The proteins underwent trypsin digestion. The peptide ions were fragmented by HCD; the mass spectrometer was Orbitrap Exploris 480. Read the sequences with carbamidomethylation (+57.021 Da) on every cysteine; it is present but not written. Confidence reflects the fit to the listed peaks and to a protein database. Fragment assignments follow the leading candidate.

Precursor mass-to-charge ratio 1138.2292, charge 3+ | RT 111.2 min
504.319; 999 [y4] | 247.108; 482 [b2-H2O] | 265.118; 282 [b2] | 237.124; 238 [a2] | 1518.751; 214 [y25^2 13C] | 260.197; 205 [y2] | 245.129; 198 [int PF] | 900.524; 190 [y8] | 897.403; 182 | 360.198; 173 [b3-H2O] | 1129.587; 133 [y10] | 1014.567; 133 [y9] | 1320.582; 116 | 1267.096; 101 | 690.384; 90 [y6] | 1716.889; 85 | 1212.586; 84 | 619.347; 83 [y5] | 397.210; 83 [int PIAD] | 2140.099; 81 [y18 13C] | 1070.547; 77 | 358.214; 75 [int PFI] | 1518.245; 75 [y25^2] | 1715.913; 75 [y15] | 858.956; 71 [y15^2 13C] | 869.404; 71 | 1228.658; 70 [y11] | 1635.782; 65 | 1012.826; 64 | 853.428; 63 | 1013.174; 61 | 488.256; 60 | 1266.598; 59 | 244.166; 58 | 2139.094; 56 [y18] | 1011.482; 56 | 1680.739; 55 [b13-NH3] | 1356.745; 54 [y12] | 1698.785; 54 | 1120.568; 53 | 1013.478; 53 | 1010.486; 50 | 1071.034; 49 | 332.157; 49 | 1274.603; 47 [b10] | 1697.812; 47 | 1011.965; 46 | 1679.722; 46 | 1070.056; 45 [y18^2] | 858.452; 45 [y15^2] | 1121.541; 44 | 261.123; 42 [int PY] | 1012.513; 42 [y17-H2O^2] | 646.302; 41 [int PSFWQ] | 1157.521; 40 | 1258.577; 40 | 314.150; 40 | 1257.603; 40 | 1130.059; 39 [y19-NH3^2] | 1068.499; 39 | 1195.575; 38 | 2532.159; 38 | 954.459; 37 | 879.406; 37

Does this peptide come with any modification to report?
No.

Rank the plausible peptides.
YTLPSFWQNHPYYPFDKVDNPIADPFIK (99%)

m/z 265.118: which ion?
Assignment for m/z 265.118: b2, i.e. the first 2 residues (YT), charge 1+.